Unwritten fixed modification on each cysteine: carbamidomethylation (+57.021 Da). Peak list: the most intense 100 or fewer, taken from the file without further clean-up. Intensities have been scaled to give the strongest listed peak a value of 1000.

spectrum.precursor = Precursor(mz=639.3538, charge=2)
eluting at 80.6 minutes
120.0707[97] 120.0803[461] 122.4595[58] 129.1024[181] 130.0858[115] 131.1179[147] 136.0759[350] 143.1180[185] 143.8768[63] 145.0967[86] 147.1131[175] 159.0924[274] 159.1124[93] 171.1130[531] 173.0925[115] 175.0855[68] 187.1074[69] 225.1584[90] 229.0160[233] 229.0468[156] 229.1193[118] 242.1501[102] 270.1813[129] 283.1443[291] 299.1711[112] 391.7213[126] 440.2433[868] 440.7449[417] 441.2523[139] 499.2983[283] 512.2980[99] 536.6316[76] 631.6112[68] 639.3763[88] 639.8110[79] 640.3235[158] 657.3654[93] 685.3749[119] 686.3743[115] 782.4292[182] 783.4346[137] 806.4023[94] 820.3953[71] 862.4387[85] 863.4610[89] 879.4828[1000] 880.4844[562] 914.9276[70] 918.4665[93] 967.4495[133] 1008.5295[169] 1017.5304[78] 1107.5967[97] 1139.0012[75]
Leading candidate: VAVEPPWPLNR
Reliability: near certain, 99%
Modifications: none
Chemical formula: C60H92N16O15
Calculated monoisotopic mass: 1276.6928 Da
Matched intensity: 52%
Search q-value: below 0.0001
Protein's organism: Homo sapiens
Observed mass: 1276.693 Da
Marked peaks:
a2: 143.1180
immonium W: 159.0924
b2: 171.1130
internal VE: 229.1193
b3: 270.1813
y6(2+): 391.7213
y7(2+): 440.2433
y7(2+) iso1: 440.7449
y4: 499.2983
y5: 685.3749
y6: 782.4292
y6 iso1: 783.4346
y7: 879.4828
y7 iso1: 880.4844
y8: 1008.5295
y9: 1107.5967

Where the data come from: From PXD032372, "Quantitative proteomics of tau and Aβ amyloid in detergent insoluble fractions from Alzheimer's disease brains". Origin (species): Homo sapiens. The enzyme used for digestion was trypsin. Acquisition: HCD on Orbitrap Eclipse.